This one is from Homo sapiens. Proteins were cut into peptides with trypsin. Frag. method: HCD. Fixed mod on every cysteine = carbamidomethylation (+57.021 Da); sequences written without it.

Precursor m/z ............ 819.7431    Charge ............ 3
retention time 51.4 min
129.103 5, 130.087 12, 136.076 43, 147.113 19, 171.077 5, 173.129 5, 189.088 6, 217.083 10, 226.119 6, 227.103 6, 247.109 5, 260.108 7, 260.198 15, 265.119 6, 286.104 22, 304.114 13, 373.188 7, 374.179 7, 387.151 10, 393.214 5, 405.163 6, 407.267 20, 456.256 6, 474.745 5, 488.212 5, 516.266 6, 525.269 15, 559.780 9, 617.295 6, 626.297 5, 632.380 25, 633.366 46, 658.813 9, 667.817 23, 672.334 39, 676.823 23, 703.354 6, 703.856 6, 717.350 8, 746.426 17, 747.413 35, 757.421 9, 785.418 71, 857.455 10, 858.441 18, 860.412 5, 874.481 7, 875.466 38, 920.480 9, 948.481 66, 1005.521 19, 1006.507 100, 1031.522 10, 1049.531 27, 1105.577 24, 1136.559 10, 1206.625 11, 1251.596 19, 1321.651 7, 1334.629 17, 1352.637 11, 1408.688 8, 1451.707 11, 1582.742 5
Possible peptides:
1) IRGESELYTSDTVMQNPQ[+0.9840]FIK - 55%
2) IRGESELYTSDTVMQN[+0.9840]PQFIK - 30%
3) IRGESELYTSDTVMQ[+0.9840]NPQFIK - 15%
These differ only in where the modification sits.
Protein: Semaphorin-7A (SEMA7A, O75326)
Taxon: Homo sapiens
Peak annotations (best match):
147.113: y1
260.198: y2
407.267: y3
633.366: y5
747.413: y6
875.466: y7
1006.507: y8
1105.577: y9
1206.625: y10
1321.651: y11
1408.688: y12
456.256: b4
672.334: b6
785.418: b7
393.214: b7^2
948.481: b8
474.745: b8^2
1049.531: b9
525.269: b9^2
1136.559: b10
1251.596: b11
626.297: b11^2
1352.637: b12
676.823: b12^2
1451.707: b13
1582.742: b14
129.103: y1-18
130.087: y1-17
858.441: y7-17
1031.522: b9-18
516.266: b9-18^2
559.780: b10-18^2
617.295: b11-18^2
1334.629: b12-18
667.817: b12-18^2
717.350: b13-18^2
757.421: a7
171.077: int TS-18
189.088: int TS
217.083: int ES
227.103: int PQ[+0.9840]
247.109: int YT-18
260.108: int MQ
265.119: int YT
286.104: int TSD-18
304.114: int TSD
405.163: int TSDT
136.076: imm(Y)